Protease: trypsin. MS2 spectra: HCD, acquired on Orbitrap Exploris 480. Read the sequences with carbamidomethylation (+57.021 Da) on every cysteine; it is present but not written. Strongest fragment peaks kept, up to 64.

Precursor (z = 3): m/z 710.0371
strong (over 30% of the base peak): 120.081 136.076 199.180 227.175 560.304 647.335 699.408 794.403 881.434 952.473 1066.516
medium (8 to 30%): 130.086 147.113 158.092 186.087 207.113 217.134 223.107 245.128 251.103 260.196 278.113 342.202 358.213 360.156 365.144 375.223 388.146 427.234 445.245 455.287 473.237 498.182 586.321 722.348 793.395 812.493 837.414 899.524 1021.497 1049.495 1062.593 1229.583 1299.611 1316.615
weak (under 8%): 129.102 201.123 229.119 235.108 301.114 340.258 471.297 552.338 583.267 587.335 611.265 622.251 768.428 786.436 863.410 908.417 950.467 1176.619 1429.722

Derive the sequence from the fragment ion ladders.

For precursor m/z 710.0371 and charge 3+: neutral mass 2127.089 Da.

Start at 19.018 (water plus a proton) and follow the y series from the C-terminus:
y1 147.113: +128.095 = K
y2 260.196: +113.083 = L/I
y3 375.223: +115.027 = D
y5 560.304: +185.081 = a gap that may be A + N, or G + Q (this step gives no order)
y6 647.335: +87.031 = S
y7 794.403: +147.068 = F
y8 881.434: +87.031 = S
y9 952.473: +71.039 = A
y10 1066.516: +114.043 = N
y11 1229.583: +163.067 = Y
y12 1316.615: +87.032 = S
Delta mass, final y ion to intact peptide (MH+): 811.48 = unidentified residues

Start at 1.007 (a proton) and follow the b series from the N-terminus:
b2 227.175: +226.168 = maybe L/I + L/I
b3 340.258: +113.083 = L/I
b4 455.287: +115.029 = D
b5 552.338: +97.051 = P
b6 699.408: +147.070 = F
b7 812.493: +113.085 = L/I
b8 899.524: +87.031 = S
b9 1062.593: +163.069 = Y
b10 1176.619: +114.026 = N

That gives {226.168}LDPFLSYNASFS{185.081}DLK; these steps do not settle the rest. Mass does not tell L from I, so L stands for either.

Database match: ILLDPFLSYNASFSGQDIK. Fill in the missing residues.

The gap of 226.168 is IL, calculated 226.168.
The gap of 185.081 is GQ, calculated 185.080.
The whole peptide comes to 2127.089 Da, against 2127.089 measured.

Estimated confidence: 0.99
Ion assignments: 120.081: imm F | 129.102: y1-H2O | 130.086: y1-NH3 | 136.076: imm Y | 147.113: y1 | 158.092: internal NA-CO | 186.087: internal NA | 199.180: a2 | 201.123: internal LS | 207.113: internal SF-CO | 217.134: internal PF-CO | 223.107: internal SY-CO | 227.175: b2 | 229.119: internal LD | 235.108: internal SF | 245.128: internal PF | 251.103: internal SY | 260.196: y2 | 278.113: internal YN | 301.114: internal GQD | 340.258: b3 | 342.202: internal LLD | 358.213: internal PFL | 360.156: internal DPF | 365.144: internal SYN | 375.223: y3 | 388.146: internal SGQD | 445.245: internal PFLS | 455.287: b4 | 473.237: internal LDPF | 552.338: b5 | 560.304: y5 | 647.335: y6 | 699.408: b6 | 722.348: internal PFLSYN | 794.403: y7 | 812.493: b7 | 837.414: y15^2 | 881.434: y8 | 899.524: b8 | 952.473: y9 | 1049.495: y10-NH3 | 1062.593: b9 | 1066.516: y10 | 1176.619: b10 | 1229.583: y11 | 1316.615: y12